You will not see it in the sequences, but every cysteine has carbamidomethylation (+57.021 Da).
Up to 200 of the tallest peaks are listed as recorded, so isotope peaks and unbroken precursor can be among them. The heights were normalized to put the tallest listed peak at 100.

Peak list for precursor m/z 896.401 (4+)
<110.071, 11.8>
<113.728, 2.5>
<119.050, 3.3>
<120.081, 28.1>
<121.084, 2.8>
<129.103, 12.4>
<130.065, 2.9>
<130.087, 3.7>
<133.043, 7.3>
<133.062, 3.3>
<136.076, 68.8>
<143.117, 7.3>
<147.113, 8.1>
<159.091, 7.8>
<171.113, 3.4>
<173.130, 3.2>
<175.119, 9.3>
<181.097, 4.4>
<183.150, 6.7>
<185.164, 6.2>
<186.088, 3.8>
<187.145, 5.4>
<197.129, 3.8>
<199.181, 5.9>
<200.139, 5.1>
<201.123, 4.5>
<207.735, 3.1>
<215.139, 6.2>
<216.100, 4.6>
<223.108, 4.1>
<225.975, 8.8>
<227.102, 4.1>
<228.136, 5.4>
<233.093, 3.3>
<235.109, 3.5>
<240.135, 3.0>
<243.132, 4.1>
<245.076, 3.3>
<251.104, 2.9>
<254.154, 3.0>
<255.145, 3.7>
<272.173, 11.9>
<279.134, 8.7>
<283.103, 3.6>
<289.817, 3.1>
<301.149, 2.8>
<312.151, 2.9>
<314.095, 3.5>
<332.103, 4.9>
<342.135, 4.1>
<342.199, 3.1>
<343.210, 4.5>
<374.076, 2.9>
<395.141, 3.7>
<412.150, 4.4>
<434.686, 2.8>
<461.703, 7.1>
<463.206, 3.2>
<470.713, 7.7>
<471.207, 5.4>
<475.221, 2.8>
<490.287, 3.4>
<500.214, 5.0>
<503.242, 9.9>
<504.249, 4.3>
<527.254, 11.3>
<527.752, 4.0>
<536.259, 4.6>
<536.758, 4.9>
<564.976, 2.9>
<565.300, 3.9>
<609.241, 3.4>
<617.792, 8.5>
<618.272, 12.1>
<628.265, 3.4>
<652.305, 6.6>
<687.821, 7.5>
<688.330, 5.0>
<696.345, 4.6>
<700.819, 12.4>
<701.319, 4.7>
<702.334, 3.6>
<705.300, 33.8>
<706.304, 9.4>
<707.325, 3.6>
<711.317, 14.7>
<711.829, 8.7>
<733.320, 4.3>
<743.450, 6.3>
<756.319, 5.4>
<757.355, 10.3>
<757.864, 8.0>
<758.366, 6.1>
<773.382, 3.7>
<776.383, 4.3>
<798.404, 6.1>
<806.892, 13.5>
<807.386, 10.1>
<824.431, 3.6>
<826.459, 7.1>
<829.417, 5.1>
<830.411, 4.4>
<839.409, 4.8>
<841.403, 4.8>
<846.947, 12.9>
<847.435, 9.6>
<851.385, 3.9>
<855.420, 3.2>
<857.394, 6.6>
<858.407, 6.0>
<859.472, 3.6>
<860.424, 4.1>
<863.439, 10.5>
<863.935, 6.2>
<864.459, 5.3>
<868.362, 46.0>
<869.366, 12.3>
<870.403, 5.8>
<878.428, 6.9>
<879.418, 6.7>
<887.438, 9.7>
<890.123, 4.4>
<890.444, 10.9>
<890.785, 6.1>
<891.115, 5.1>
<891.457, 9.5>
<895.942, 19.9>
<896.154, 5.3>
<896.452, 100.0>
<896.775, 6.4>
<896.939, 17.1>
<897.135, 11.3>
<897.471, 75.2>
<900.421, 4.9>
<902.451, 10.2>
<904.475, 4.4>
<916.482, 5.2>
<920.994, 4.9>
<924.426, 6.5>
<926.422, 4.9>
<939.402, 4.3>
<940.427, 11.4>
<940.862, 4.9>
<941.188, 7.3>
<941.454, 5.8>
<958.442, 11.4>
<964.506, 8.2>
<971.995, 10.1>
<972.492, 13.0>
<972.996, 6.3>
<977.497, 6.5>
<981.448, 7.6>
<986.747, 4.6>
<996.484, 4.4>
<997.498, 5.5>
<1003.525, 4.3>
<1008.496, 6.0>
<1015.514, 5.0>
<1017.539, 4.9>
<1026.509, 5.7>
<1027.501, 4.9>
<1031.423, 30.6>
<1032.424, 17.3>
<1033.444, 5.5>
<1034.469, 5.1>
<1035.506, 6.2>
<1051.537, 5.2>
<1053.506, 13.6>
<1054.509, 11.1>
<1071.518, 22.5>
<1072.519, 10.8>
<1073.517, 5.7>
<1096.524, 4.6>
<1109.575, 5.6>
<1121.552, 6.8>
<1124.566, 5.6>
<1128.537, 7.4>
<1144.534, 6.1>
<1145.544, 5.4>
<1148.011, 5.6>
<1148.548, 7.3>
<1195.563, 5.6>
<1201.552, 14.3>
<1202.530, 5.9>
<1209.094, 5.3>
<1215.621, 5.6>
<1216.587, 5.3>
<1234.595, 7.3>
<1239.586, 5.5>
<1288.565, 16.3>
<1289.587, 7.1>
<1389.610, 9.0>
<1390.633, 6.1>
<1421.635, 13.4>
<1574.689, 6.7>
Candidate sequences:
- SPWEGAQTTIYCAVDESLANTSGLYYSDCAPR | 0.99
Mods: only the fixed ones; Chemical formula: C154H228N40O55S2; Theoretical neutral mass: 3581.5715 Da; Backbone bonds with an ion: 20 of 31; Protein: Retinol dehydrogenase 13-like (si:ch211-107o10.3, A0A8D3A3I9); Protein positions: 272-303; Species: Scophthalmus maximus; Precursor neutral mass: 3581.575 Da; Residues the ladder does not order: S1-E4, G5-A6, C12-L18, A19-N20
Explained peaks:
* 133.043 = Imm-C(cam)
* 136.076 = Imm-Y
* 159.091 = Imm-W
* 175.119 = y1+
* 255.145 = y2-NH3+
* 272.173 = y2+
* 301.149 = int AQT
* 343.210 = y3+
* 395.141 = int YCA
* 434.686 = y7++
* 500.214 = b4+
* 503.242 = y4+
* 504.249 = y4+ M+1
* 527.254 = int LYYS
* 618.272 = y5+
* 628.265 = b6+
* 705.300 = y6+
* 706.304 = y6+ M+1
* 756.319 = b7+
* 857.394 = b8+
* 868.362 = y7+
* 869.366 = y7+ M+1
* 940.427 = b9-H2O+
* 958.442 = b9+
* 1031.423 = y8+
* 1032.424 = y8+ M+1
* 1053.506 = b10-H2O+
* 1054.509 = b10-H2O+ M+1
* 1071.518 = b10+
* 1072.519 = b10+ M+1
* 1073.517 = b10+ M+2
* 1144.534 = y9+
* 1145.544 = y9+ M+1
* 1201.552 = y10+
* 1216.587 = b11-H2O+
* 1234.595 = b11+
* 1288.565 = y11+
* 1389.610 = y12+
* 1574.689 = y14+

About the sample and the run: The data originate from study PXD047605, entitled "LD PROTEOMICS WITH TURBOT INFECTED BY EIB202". The sample material stems from Scophthalmus maximus. Proteolysis: trypsin. How were the spectra acquired? On Q Exactive HF, using HCD.